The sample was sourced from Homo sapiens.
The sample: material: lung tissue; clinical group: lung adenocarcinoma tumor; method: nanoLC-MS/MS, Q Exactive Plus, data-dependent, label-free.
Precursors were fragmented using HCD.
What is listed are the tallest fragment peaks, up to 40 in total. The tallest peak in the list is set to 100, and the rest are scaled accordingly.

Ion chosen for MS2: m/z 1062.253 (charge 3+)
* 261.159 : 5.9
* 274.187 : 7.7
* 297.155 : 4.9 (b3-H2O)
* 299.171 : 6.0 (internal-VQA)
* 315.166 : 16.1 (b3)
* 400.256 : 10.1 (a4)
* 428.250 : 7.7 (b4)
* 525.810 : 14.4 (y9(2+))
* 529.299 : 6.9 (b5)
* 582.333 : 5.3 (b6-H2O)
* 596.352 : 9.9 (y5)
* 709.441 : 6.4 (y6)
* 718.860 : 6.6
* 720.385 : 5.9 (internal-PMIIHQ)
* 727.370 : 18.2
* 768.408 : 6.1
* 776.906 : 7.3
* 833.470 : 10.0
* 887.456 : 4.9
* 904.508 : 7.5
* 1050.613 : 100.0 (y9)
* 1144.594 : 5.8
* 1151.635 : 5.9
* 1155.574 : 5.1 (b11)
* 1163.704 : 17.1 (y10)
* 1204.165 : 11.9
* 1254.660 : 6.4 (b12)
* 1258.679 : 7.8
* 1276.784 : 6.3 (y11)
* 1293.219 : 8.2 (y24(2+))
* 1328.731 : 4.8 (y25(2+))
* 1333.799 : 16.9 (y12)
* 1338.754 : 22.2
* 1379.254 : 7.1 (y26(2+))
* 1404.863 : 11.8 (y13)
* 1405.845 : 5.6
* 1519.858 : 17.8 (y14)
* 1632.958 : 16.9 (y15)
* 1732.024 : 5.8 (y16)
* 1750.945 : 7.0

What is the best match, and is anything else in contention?
LSNITAGNQQQVQAVIDAGLIPMIIHQLAK
Est. probability: 99%
Runners-up: none in contention

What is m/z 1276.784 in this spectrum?
Peak at m/z 1276.784, assigned y11: the last 11 residues (LIPMIIHQLAK), charge 1+.

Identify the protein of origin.
Importin subunit alpha-4 (KPNA3, O00505), residues 350 to 379.

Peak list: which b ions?
b3, b4, b5, b11 and b12.